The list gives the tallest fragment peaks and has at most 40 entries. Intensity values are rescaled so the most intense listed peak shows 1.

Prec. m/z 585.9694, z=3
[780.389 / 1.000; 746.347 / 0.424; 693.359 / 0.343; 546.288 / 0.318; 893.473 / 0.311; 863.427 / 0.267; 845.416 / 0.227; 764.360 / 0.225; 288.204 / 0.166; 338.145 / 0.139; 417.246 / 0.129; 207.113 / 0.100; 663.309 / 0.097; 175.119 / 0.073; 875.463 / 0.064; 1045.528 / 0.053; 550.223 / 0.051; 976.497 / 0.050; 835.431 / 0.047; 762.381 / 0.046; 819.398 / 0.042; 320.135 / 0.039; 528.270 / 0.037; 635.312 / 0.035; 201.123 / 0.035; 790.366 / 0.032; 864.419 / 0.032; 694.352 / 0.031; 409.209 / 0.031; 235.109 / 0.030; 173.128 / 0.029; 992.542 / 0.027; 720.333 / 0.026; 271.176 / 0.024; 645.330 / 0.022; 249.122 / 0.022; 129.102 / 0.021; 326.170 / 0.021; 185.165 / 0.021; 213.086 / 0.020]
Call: AEHPDLTVLSFEELR, 99%
Modifications: none; Elemental formula: C78H122N20O26; Intensity explained: 92%; Cleavages seen: 11 of 14; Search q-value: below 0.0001; Protein: AMP-dependent synthetase/ligase domain-containing protein (SMACR_06345, A0A8S8ZZZ0); Residues: 232-246; Organism: Sordaria macrospora; Neutral mass: 1754.886 Da
Peak identities:
[780.389 / 1.000 <y6>; 746.347 / 0.424 <b7-18>; 693.359 / 0.343 <y5>; 546.288 / 0.318 <y4>; 893.473 / 0.311 <y7>; 863.427 / 0.267 <b8>; 845.416 / 0.227 <b8-18>; 764.360 / 0.225 <b7>; 288.204 / 0.166 <y2>; 338.145 / 0.139 <b3>; 417.246 / 0.129 <y3>; 207.113 / 0.100 <int(SF-28)>; 663.309 / 0.097 <b6>; 175.119 / 0.073 <y1>; 875.463 / 0.064 <y7-18>; 1045.528 / 0.053 <b10-18>; 550.223 / 0.051 <b5>; 976.497 / 0.050 <?>; 835.431 / 0.047 <a8>; 762.381 / 0.046 <y6-18>; 819.398 / 0.042 <?>; 320.135 / 0.039 <b3-18>; 528.270 / 0.037 <?>; 635.312 / 0.035 <a6>; 201.123 / 0.035 <int(TV)>; 790.366 / 0.032 <?>; 864.419 / 0.032 <?>; 694.352 / 0.031 <?>; 409.209 / 0.031 <?>; 235.109 / 0.030 <int(SF)>; 173.128 / 0.029 <int(TV-28)>; 992.542 / 0.027 <y8>; 720.333 / 0.026 <?>; 271.176 / 0.024 <y2-17>; 645.330 / 0.022 <?>; 249.122 / 0.022 <?>; 129.102 / 0.021 <?>; 326.170 / 0.021 <int(PDL)>; 185.165 / 0.021 <?>; 213.086 / 0.020 <int(PD)>]

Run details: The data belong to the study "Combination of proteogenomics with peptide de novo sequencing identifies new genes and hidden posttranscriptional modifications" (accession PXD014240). The sample was taken from Sordaria macrospora. Experimental condition: strain: R19027 (wild type); genotype: wild type; genome: PRJNA391581; material: mycelium; time: 7 days; medium: BMM liquid medium; method: trypsin digestion, pH 8. Enzymatic digestion was performed using trypsin.